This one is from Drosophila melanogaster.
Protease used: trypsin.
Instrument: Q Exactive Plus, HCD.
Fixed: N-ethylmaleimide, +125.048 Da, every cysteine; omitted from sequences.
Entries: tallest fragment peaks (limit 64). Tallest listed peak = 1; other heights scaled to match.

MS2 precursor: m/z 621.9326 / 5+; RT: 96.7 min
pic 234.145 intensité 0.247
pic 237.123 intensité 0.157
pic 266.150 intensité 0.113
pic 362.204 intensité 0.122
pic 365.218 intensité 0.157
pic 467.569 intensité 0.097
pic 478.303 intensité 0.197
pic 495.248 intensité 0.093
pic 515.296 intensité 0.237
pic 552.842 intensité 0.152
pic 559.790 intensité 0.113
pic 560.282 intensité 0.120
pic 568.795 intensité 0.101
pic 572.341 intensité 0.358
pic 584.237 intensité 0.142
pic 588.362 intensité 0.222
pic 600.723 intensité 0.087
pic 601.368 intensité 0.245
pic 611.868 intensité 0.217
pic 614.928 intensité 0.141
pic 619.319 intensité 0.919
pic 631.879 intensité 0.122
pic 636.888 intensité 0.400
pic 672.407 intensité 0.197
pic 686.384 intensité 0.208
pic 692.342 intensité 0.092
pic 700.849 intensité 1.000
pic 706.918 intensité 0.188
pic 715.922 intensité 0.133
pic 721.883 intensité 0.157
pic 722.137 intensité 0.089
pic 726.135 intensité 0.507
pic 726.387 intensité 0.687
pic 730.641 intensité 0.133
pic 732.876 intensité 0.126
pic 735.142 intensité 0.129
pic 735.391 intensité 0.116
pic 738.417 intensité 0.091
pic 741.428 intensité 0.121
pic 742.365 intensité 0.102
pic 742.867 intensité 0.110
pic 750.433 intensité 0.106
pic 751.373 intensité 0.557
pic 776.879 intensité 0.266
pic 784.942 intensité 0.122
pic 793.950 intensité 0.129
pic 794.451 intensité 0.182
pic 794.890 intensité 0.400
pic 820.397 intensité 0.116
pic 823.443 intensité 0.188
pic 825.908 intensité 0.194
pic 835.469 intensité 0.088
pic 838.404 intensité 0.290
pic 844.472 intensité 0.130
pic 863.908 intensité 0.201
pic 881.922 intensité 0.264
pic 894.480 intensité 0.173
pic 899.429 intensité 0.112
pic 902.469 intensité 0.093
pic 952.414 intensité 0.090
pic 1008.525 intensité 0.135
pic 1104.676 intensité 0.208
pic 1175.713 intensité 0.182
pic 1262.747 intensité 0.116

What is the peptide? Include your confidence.
APPVIKPKPSVSAASSSTYTQNAHNPLQSK (99%)

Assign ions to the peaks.
y2 (234.145) | b3 (266.150) | y3 (362.204) | b4 (365.218) | y12^3 (467.569) | b5 (478.303) | y10-H2O^2 (559.790) | y10-NH3^2 (560.282) | y10^2 (568.795) | y5 (572.341) | b12^2 (601.368) | y11^2 (619.319) | b13^2 (636.888) | b14^2 (672.407) | y6 (686.384) | y12-NH3^2 (692.342) | y12^2 (700.849) | b15-H2O^2 (706.918) | b15^2 (715.922) | y13-H2O^2 (742.365) | y13-NH3^2 (742.867) | b16-H2O^2 (750.433) | y13^2 (751.373) | b17-H2O^2 (793.950) | b17-H2O^2 13C (794.451) | y14^2 (794.890) | y7 (823.443) | y15^2 (838.404) | b18-H2O^2 (844.472) | y16^2 (881.922) | y8 (894.480) | y9 (1008.525)